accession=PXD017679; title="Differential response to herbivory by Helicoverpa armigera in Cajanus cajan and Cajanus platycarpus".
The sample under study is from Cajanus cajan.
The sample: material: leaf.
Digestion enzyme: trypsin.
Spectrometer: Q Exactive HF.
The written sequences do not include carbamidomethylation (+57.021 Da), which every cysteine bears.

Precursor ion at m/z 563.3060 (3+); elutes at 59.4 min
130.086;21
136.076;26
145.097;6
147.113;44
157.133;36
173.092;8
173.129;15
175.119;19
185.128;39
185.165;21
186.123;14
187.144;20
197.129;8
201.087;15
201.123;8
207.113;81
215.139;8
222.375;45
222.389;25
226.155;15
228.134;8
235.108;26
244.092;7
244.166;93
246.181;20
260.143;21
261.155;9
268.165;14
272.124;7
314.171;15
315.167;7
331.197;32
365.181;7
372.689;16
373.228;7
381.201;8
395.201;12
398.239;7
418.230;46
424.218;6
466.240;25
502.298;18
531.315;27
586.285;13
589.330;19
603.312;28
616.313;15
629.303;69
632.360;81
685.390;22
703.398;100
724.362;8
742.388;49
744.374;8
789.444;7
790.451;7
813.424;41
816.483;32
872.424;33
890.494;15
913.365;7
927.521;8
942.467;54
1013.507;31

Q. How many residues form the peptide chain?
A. Residues: 15.

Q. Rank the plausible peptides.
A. MKLNEQQLATLSSPK (confidence 99%)

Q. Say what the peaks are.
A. y1 = 147.113; y2 = 244.166; y3 = 331.197; y4 = 418.230; y5 = 531.315; y6 = 632.360; y7 = 703.398; y8 = 816.483; b2 = 260.143; b3 = 373.228; b5 = 616.313; b6 = 744.374; b6++ = 372.689; b7 = 872.424; y1-NH3 = 130.086; y2-H2O = 226.155; y3-NH3 = 314.171; y7-H2O = 685.390; y9-NH3 = 927.521; internal-SSP = 272.124

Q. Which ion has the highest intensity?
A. m/z 703.398, ion y7, the last 7 residues (ATLSSPK), charge 1+.